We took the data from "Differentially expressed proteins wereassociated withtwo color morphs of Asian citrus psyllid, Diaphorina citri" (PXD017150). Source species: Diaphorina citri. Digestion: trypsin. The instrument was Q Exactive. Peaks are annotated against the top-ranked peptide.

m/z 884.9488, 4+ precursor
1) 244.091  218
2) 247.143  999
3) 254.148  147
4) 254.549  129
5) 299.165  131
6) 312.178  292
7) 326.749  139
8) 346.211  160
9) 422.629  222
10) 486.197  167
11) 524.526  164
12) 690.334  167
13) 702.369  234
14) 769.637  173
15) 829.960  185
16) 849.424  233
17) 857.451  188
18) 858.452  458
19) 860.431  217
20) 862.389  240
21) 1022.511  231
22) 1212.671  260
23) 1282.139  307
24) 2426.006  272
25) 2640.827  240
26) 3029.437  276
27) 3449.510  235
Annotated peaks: 312.178 = y(2), 702.369 = y(5), 858.452 = y(7), 1212.671 = y(11), 247.143 = b(2), 346.211 = b(3), 690.334 = b(6)
Sequences that fit:
1. VFVQDTWVTSGVDHMMHLLQSGPIGVYLNHR | tentative
Neutral mass: 3535.766 Da